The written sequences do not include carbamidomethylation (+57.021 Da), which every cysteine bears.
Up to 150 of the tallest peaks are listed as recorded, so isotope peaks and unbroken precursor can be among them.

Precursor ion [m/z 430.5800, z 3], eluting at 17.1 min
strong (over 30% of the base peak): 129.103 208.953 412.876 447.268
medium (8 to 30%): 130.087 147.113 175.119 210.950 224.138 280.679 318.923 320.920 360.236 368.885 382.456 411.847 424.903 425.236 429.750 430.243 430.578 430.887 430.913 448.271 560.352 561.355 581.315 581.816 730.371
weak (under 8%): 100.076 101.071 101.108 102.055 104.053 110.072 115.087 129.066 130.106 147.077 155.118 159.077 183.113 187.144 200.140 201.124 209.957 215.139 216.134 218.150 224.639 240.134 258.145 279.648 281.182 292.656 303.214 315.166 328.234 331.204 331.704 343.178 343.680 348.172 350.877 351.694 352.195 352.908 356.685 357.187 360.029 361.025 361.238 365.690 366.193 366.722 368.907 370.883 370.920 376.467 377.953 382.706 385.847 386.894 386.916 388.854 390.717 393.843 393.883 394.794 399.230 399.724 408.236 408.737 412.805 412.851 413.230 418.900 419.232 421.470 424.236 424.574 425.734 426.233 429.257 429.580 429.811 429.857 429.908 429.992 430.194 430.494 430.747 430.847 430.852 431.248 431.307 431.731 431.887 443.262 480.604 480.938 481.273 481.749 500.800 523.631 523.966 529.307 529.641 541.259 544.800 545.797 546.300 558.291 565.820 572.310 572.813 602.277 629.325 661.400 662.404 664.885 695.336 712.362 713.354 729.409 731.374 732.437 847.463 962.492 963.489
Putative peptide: KAKDDATLSGKR, 90%
Modified residues: none; Elemental formula: C53H96N18O19; Error: +6.4 ppm; Intensity explained: 40%; From protein: 28 kDa heat- and acid-stable phosphoprotein (PDAP1, Q13442); Protein positions: 162-173; Measured neutral mass: 1288.718 Da
Explained peaks:
y4 447.268
prec 3+ 430.578
y5 560.352
y1 175.119
y3 360.236
prec-NH3 3+ 424.903
y4 13C 448.271
y11 2+ 581.315
y4 2+ 224.138
b7 730.371
y5 2+ 280.679
prec-NH3 3+ 13C 425.236
y5 13C 561.355
y11 2+ 13C 581.816
y10 2+ 545.797
y10 2+ 13C 546.300
b2 200.140
y6 661.400
y9 962.492
b7-H2O 712.362
prec-H2O 3+ 424.574
b8-H2O 2+ 413.230
b7-H2O 2+ 356.685
b7 2+ 365.690
internal-LSG-H2O 240.134
y6 2+ 331.204
y2 303.214
b5 558.291
b7 13C 731.374
b7-NH3 713.354
y9 2+ 481.749
b4-NH3 426.233
y7 732.437
b6 2+ 315.166
internal-AKDD 430.194
a1 101.108
y4 2+ 13C 224.639
b6 629.325
y6 13C 662.404
b4 443.262
internal-LSG 258.145
y8 2+ 424.236
y5 2+ 13C 281.182
y8 847.463
y9 13C 963.489
b2-NH3 183.113
b7 2+ 13C 366.193
b5 2+ 279.648
b7-H2O 2+ 13C 357.187
b3 328.234
y7 2+ 366.722
y3 13C 361.238
y11-H2O 2+ 13C 572.813
y11-H2O 2+ 572.310
y6 2+ 13C 331.704
y4-H2O 429.257
b5-NH3 541.259

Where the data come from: Organism of origin: Homo sapiens. Experimental condition: strain: K562; material: cytoplasmic fraction; extract: total protein; method: nanoLC-MS/MS Q Exactive Plus, data-dependent. For digestion, trypsin was used. Fragmentation was carried out by HCD.